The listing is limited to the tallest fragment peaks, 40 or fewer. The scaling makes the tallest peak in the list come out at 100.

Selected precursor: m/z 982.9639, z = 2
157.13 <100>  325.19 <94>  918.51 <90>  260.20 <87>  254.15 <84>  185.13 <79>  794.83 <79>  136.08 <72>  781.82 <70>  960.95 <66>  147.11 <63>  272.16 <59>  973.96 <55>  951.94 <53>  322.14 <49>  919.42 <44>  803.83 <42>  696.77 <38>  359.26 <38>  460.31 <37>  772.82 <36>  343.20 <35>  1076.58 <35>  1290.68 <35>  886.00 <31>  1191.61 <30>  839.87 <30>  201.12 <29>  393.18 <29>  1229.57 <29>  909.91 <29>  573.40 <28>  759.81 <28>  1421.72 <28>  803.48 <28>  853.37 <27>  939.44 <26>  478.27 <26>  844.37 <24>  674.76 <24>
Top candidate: no confident match

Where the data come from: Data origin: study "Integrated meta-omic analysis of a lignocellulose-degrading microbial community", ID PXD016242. Sample details: organism: SEM1b microbial consortium (Ruminiclostridium thermocellum, Coprothermobacter proteolyticus, Methanothermobacter thermautotrophicus and others); material: cells from culture; medium: spruce cellulose medium; time: 13 h. Digestion: trypsin. Mass spectrometer: Q Exactive. Fragmentation method: HCD.